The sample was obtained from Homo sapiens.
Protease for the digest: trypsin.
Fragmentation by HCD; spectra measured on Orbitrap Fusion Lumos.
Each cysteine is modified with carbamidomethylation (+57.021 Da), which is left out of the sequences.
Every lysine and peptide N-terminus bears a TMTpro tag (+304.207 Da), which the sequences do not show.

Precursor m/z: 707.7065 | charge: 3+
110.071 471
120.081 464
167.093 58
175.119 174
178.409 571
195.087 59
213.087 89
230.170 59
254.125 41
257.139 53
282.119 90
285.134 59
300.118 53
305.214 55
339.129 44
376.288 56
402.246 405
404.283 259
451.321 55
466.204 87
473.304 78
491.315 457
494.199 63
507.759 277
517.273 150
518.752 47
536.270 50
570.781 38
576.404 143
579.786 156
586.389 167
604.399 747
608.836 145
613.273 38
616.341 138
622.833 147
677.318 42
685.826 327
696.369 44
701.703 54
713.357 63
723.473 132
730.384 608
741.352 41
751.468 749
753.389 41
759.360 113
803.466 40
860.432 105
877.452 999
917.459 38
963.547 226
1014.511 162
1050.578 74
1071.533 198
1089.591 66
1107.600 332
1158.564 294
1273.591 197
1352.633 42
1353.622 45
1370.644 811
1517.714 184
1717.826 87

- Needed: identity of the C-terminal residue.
  R (arginine).

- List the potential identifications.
  1. VSIFPDSGHFNVDNIR [0.99]

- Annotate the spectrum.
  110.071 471 immonium H
120.081 464 immonium F
167.093 58 internal GH-CO
175.119 174 y1
178.409 571 ?
195.087 59 internal GH
213.087 89 internal PD
230.170 59 ?
254.125 41 ?
257.139 53 internal HF-CO
282.119 90 internal SGH
285.134 59 internal HF
300.118 53 internal PDS
305.214 55 cleaved tag
339.129 44 ?
376.288 56 a1
402.246 405 y3
404.283 259 b1
451.321 55 ?
466.204 87 ?
473.304 78 b2-H2O
491.315 457 b2
494.199 63 internal PDSGH
507.759 277 y8++
517.273 150 y4
518.752 47 ?
536.270 50 y9++
570.781 38 y10-H2O++
576.404 143 a3
579.786 156 y10++
586.389 167 b3-H2O
604.399 747 b3
608.836 145 ?
613.273 38 ?
616.341 138 y5
622.833 147 b9++
677.318 42 y12-NH3++
685.826 327 y12++
696.369 44 b10++
701.703 54 parent-H2O+++
713.357 63 y6-NH3
723.473 132 a4
730.384 608 y6
741.352 41 ?
751.468 749 b4
753.389 41 b11++
759.360 113 y13++
803.466 40 ?
860.432 105 b13++
877.452 999 y7
917.459 38 b14++
963.547 226 b6
1014.511 162 y8
1050.578 74 b7
1071.533 198 y9
1089.591 66 b8-H2O
1107.600 332 b8
1158.564 294 y10
1273.591 197 y11
1352.633 42 y12-H2O
1353.622 45 y12-NH3
1370.644 811 y12
1517.714 184 y13
1717.826 87 y15

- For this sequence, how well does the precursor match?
  The m/z should be 707.7065 in theory, so the error is +0.1 ppm.

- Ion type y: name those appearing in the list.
  y1, y3, y4, y5, y6, y7, y8, y9, y10, y11, y12, y13 and y15.

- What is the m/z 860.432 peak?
  The peak at m/z 860.432 is assigned to b13++, which represents the first 13 residues (VSIFPDSGHFNVD), charge 2+.

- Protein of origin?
  T-complex protein 1 subunit theta (CCT8, P50990), residues 188 to 203.